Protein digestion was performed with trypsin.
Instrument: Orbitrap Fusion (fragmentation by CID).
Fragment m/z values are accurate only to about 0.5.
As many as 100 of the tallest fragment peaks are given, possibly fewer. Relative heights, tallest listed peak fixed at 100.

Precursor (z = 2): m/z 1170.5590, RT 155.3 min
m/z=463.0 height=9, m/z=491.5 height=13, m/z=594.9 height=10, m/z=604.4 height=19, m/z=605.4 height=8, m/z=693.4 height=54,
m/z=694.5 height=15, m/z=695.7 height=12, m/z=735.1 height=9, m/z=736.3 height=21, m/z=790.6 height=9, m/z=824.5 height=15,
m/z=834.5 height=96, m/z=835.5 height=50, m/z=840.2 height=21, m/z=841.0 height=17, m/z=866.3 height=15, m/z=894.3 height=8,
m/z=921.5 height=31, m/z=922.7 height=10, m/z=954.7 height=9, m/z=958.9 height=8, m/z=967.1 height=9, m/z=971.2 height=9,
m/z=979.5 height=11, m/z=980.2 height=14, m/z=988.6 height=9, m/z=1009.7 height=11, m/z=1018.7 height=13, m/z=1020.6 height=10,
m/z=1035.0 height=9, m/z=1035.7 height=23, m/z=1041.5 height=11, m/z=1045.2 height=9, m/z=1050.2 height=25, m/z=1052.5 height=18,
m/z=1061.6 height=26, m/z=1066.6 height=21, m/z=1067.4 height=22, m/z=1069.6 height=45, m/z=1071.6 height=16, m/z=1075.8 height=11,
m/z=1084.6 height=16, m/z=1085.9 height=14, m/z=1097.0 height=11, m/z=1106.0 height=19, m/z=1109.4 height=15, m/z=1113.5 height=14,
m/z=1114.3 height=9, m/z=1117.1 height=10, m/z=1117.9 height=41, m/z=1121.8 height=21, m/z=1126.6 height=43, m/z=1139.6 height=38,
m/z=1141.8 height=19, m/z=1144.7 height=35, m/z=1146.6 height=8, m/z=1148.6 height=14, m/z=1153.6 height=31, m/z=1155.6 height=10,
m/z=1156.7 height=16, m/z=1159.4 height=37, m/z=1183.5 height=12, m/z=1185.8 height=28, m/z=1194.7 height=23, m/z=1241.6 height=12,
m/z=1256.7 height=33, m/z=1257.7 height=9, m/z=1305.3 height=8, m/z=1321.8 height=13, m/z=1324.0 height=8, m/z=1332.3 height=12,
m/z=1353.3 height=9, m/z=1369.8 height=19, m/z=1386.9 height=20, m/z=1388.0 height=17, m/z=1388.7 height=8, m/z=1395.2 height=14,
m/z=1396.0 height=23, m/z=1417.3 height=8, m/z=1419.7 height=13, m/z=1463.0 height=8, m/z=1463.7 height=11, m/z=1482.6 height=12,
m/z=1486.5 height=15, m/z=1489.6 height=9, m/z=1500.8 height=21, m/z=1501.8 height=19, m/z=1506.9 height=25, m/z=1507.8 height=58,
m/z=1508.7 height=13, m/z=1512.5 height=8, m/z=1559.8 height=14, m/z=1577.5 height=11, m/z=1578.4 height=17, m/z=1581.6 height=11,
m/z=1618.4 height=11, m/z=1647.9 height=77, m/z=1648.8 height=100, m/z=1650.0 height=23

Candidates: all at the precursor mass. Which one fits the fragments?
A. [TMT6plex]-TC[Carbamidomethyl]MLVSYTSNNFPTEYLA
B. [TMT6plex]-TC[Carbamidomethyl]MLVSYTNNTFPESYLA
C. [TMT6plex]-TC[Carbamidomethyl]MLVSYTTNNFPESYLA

Final answer: A, [TMT6plex]-TC[Carbamidomethyl]MLVSYTSNNFPTEYLA. How many b and y ions does each candidate match? 16 for A, 11 for B and 10 for C.

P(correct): 99%
Marked peaks:
491.5,b2
604.4,b3-H2O
605.4,b3-H2O iso1
693.4,y6
694.5,y6 iso1
834.5,b5
835.5,b5 iso1
921.5,b6
954.7,y8
1066.6,b7-H2O
1084.6,b7
1155.6,y10
1185.8,b8
1256.7,y11
1257.7,y11 iso1
1369.8,b10-NH3
1419.7,y12
1500.8,b11
1501.8,b11 iso1
1506.9,y13
1647.9,b12